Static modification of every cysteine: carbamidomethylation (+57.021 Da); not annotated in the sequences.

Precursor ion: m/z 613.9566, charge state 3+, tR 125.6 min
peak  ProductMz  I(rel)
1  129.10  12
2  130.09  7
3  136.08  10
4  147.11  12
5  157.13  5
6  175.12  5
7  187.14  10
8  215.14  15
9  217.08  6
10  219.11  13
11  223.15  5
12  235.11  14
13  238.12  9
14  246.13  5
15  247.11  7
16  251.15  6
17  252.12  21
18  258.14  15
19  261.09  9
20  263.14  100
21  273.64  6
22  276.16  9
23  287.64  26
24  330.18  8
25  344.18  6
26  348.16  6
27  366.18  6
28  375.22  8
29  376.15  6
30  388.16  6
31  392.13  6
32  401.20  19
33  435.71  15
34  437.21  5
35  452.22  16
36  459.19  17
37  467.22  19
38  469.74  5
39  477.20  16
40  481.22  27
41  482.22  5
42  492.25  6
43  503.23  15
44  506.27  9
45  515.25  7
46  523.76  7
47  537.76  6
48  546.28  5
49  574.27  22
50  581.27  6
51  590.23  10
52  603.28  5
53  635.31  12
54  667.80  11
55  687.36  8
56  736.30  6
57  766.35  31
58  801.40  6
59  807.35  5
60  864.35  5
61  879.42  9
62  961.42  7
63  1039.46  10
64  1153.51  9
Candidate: HLDHALNCIMEMVEK
Confidence: almost certain
Calculated mass: 1838.8477 Da; Share of listed intensity explained: 51%; Observed mass: 1838.848 Da
Peak assignments:
mz,ion
147.11,y1
276.16,y2
375.22,y3
506.27,y4
635.31,y5
766.35,y6
879.42,y7
1039.46,y8
1153.51,y9
251.15,b2
366.18,b3
503.23,b4
252.12,b4²⁺
574.27,b5
287.64,b5²⁺
687.36,b6
344.18,b6²⁺
801.40,b7
401.20,b7²⁺
961.42,b8
481.22,b8²⁺
537.76,b9²⁺
603.28,b10²⁺
667.80,b11²⁺
129.10,y1-H2O
130.09,y1-NH3
258.14,y2-H2O
348.16,b3-H2O
223.15,a2
546.28,a5
261.09,ME internal
388.16,LNC internal
392.13,MEM internal
437.21,LDHA internal

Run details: The sample is from Homo sapiens. The sample: strain: K562; treatment: none (nuclear proteome); extract: nuclear extract, FASP digest; method: label-free, SAX fractionation; fraction: SAX pH 3. Proteins were proteolysed with trypsin. Fragmented using HCD.